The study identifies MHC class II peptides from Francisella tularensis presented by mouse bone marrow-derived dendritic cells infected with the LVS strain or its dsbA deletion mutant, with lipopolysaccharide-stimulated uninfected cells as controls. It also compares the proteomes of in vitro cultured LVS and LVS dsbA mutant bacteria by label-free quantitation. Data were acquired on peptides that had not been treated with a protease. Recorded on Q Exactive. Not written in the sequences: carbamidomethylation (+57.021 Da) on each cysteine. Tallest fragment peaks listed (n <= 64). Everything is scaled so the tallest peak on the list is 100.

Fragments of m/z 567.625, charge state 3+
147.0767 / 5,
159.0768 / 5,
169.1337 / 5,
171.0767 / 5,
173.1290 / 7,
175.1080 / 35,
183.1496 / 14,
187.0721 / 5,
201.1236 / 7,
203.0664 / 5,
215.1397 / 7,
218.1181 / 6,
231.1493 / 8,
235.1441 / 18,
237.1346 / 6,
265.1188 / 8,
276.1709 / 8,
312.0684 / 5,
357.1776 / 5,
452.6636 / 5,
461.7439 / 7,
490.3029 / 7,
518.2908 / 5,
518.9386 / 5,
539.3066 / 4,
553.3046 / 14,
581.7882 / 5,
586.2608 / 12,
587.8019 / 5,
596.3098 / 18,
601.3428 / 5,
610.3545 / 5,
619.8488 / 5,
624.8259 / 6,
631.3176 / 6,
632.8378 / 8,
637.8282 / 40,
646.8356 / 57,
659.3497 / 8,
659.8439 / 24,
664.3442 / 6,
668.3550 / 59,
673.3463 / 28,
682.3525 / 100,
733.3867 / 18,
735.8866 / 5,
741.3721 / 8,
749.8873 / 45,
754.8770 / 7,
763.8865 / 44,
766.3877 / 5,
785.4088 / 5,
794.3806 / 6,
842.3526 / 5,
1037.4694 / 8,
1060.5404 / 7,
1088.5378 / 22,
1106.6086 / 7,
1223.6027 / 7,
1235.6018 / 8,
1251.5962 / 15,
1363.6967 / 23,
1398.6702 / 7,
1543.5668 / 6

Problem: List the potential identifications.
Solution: KFTLQDSRTNTAYVG
Est. probability: 0.99
Other possibilities: nothing close

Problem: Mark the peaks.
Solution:
175.1080 → y2 +VG
276.1709 → b2 +KF
490.3029 → b4 +TL
733.3867 → b6 +QD
596.3098 → b10(2+)
646.8356 → b11(2+) +T
1363.6967 → b12 +A
682.3525 → b12(2+)
763.8865 → b13(2+) +Y
1060.5404 → b9-NH3
587.8019 → b10-NH3(2+)
637.8282 → b11-H2O(2+)
673.3463 → b12-H2O(2+)
754.8770 → b13-H2O(2+)
203.0664 → internal-DS
215.1397 → internal-TL
357.1776 → internal-LQD

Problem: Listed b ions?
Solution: b2, b4, b6, b10, b11, b12 and b13.

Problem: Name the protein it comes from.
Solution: Pleckstrin homology domain-containing family B member 2 (Plekhb2, Q9QZC7, Mus musculus), residues 101 to 115.